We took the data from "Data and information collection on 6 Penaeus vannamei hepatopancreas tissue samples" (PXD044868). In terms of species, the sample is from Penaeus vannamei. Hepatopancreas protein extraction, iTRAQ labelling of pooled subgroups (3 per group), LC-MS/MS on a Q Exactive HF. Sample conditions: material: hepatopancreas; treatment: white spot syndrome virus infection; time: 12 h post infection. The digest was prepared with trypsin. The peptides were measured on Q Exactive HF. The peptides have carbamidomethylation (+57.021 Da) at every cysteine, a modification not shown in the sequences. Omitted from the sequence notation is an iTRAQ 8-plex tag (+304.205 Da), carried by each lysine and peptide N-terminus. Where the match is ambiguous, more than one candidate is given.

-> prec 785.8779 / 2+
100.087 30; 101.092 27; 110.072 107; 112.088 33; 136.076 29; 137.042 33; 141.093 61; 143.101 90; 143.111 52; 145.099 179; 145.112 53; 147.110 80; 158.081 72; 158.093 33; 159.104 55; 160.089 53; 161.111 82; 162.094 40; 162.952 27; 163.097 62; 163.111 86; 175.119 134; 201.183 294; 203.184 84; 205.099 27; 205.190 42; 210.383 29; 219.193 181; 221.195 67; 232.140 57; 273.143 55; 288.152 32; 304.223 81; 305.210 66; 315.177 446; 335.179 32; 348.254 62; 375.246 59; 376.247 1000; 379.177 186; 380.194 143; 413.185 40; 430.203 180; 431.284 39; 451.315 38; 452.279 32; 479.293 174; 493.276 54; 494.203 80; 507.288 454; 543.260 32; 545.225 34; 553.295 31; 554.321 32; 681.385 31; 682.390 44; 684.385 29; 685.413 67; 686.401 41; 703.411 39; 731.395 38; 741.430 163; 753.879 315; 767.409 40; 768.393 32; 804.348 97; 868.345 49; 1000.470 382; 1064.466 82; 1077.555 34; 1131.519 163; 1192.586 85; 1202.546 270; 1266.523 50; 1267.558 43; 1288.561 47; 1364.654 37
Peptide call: AMPVGTTDN(deam)M(ox)GR (prob. 99%)
Modifications: deamidation on N9 and oxidation on M10
Calculated monoisotopic mass: 1569.7434 Da
Matched intensity: 51%
Bond coverage: 7 of 11
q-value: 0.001
Protein's organism: Penaeus vannamei
Neutral mass: 1569.741 Da
Peak assignments:
immonium R-NH3: 112.088
y_1-NH3: 158.093
y_1: 175.119
y_2: 232.140
y_3-CH4SO: 315.177
a_1: 348.254
b_1: 376.247
y_3: 379.177
y_4-CH4SO: 430.203
a_2: 479.293
y_4: 494.203
b_2: 507.288
b_4: 703.411
precursor-CH4SO(2+): 753.879
y_8-CH4SO: 804.348
y_8: 868.345
y_10-CH4SO: 1000.470
y_10: 1064.466
b_8: 1077.555
b_9: 1192.586